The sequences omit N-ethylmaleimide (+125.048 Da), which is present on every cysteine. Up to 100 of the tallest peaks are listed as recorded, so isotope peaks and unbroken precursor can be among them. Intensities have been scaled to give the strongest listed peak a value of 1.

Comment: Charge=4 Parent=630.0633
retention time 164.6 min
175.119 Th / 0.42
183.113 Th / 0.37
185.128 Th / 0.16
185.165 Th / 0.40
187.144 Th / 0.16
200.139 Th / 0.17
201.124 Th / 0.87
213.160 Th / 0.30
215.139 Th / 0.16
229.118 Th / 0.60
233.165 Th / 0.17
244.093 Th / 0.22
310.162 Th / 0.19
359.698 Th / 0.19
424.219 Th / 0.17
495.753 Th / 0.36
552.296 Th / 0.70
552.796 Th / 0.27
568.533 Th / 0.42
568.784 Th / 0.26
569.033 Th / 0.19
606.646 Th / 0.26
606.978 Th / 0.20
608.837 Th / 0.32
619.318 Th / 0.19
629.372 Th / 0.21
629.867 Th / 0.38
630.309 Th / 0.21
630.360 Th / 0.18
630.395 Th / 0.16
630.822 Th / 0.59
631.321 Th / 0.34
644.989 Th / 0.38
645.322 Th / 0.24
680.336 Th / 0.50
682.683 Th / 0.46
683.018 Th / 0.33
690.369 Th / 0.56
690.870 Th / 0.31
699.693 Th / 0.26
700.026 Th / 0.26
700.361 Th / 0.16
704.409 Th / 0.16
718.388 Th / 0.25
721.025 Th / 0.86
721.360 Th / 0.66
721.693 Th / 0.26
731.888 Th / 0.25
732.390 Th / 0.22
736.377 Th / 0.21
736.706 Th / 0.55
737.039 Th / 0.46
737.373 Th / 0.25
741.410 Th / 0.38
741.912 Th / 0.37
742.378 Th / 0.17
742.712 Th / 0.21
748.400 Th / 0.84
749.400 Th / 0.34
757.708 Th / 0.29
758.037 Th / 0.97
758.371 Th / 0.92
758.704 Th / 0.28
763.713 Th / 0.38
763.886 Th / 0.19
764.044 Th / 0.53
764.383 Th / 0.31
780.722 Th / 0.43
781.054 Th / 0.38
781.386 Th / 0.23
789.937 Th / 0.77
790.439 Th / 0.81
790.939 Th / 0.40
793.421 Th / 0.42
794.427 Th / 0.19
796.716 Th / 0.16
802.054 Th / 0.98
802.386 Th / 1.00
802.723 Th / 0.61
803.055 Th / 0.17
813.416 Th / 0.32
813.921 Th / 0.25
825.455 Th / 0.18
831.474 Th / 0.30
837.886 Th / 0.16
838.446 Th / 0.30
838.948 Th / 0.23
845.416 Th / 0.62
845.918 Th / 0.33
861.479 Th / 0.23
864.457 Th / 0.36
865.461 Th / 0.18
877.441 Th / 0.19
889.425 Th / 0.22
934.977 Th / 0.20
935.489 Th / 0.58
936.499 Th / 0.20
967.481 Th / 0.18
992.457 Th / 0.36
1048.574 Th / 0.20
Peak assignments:
y19³⁺+i: 802.39
y19³⁺: 802.05
a2: 201.12
y17³⁺: 721.03
y9²⁺: 552.30
y17³⁺+i: 721.36
y13²⁺: 845.42
y19³⁺+2i: 802.72
b2: 229.12
y11²⁺: 690.37
y18³⁺+i: 764.04
y16³⁺: 682.68
y1: 175.12
y18³⁺: 763.71
y15³⁺: 644.99
y8²⁺: 495.75
y13²⁺+i: 845.92
y16³⁺+i: 683.02
y13-CH4SO²⁺: 813.42
y10²⁺: 608.84
y11²⁺+i: 690.87
y18³⁺+2i: 764.38
y9²⁺+i: 552.80
y14³⁺: 606.65
y17³⁺+2i: 721.69
y13-CH4SO²⁺+i: 813.92
y12-CH4SO²⁺: 731.89
y15³⁺+i: 645.32
y12-CH4SO²⁺+i: 732.39
y14³⁺+i: 606.98
y12²⁺: 763.89
y19³⁺+3i: 803.06
Putative peptide: LDQDLDKYM[Oxidation]YLISLSERNER
Certainty: near certain
Modifications: oxidation on M9; Formula: C108H173N29O38S; Mass error: +0.9 ppm; Share of listed intensity explained: 40%; Cleavages seen: 13 of 19; Observed mass: 2516.224 Da; Residues the ladder does not order: S13-E19
Probable co-eluting peptide: DLSHVQLAAPPLSSHVIPVQNYK, 4+, precursor 629.09. Ions: y3 424.22, b6 680.34, y6 748.40, b7 793.42, y7 861.48, b8 864.46, b9 935.49

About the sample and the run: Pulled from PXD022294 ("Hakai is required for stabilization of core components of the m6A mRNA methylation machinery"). The sample analysed here came from Drosophila melanogaster. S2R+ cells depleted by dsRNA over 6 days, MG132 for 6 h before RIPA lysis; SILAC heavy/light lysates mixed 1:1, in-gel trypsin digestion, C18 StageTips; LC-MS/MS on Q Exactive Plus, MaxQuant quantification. Sample conditions: strain: S2R+; material: cells; genotype: control knockdown (lacZ dsRNA). Proteins were proteolysed with trypsin. Tandem mass spectra were obtained on Q Exactive Plus by means of HCD fragmentation.